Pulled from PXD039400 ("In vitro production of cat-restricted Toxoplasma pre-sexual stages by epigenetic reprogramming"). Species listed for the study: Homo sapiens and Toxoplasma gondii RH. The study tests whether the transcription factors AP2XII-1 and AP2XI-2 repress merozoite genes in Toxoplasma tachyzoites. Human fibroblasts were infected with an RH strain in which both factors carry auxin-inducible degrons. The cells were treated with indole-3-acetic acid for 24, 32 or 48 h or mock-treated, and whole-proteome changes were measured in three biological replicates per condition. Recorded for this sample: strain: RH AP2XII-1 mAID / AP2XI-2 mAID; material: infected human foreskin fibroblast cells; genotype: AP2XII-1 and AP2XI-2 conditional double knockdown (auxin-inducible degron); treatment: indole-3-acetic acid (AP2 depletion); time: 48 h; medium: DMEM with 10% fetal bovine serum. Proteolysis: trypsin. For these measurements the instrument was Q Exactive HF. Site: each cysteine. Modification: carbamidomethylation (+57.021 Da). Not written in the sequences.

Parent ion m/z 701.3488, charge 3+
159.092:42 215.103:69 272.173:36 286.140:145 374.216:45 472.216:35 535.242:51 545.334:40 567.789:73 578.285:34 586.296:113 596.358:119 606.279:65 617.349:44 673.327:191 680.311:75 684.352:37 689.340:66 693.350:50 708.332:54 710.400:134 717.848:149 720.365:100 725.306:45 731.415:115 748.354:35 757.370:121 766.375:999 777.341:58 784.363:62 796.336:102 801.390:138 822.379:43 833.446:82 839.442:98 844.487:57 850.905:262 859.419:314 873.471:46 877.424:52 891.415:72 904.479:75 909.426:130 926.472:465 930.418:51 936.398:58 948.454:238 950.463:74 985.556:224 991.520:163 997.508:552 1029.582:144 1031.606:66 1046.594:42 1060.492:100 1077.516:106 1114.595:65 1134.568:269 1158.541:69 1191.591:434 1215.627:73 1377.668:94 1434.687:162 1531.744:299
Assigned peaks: 272.173 = y2+ +PR, 596.358 = y5+ +PNL, 710.400 = y6+ +N, 839.442 = y7+ +E, 926.472 = y8+ +S, 997.508 = y9+ +A, 1134.568 = y10+ +H, 567.789 = y10++, 1191.591 = y11+ +G, 1377.668 = y12+ +W, 689.340 = y12++, 1434.687 = y13+ +G, 717.848 = y13++, 1531.744 = y14+ +P, 766.375 = y14++, 859.419 = y15++ +W, 215.103 = b2+ +VD, 286.140 = b3+ +A, 757.370 = y14-H2O++, 850.905 = y15-NH3++, 950.463 = b9-H2O+, 1158.541 = b11-H2O+, 535.242 = internal-PGWGH, 606.279 = internal-PGWGHA, 159.092 = W immonium
Best candidate: VDAVWPGWGHASENPNLPR 0.99
Calculated mass: 2101.0130 Da
Error: +5.5 ppm
Intensity explained: 61%
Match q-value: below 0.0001
Measured neutral mass: 2101.025 Da